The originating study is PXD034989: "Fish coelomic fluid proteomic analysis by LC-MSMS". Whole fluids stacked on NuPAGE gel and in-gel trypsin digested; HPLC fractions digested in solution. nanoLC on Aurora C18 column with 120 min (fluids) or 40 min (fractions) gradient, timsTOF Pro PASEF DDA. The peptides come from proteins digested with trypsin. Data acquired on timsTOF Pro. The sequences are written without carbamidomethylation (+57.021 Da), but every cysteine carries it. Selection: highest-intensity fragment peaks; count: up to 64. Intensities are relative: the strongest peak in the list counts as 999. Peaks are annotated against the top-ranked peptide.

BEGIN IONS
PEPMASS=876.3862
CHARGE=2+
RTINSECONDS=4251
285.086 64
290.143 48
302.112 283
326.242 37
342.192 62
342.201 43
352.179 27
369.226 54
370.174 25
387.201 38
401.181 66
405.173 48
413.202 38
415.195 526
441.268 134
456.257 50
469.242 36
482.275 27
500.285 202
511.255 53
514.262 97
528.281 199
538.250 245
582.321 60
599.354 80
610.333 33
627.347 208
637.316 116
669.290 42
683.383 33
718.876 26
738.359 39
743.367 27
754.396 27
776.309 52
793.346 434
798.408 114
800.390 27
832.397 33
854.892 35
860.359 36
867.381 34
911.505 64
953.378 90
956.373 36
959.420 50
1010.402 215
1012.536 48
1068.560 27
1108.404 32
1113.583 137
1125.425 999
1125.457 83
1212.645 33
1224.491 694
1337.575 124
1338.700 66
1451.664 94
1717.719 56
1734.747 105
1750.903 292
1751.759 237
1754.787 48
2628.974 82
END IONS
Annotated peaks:
ion	m/z
y2 +DR	290.143
y3 +D	405.173
y6 +PYQ	793.346
y7 +C	953.378
y8 +G	1010.402
y9 +D	1125.425
y10 +V	1224.491
y11 +L	1337.575
y11^2+	669.290
b2 +WD	302.112
b3 +L	415.195
b4 +L	528.281
b5 +V	627.347
b8 +DGC	959.420
y6-NH3	776.309
y9-NH3	1108.404
a3	387.201
a4	500.285
a5	599.354
precursor-H2O^2+	867.381
precursor	1751.759
internal LLV	326.242
internal DLL	342.201
internal DLLV	441.268
Possible peptides: {"WDLLVDGCPYQDDR": "high"}
PTMs: only the fixed ones; Formula: C76H110N20O26S; Calculated monoisotopic mass: 1750.7621 Da; Error: -2.4 ppm; Intensity explained: 65%; Backbone bonds with an ion: 9 of 13; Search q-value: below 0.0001; Stretches of unproven order: W1-D2, P9-Q11, D13-R14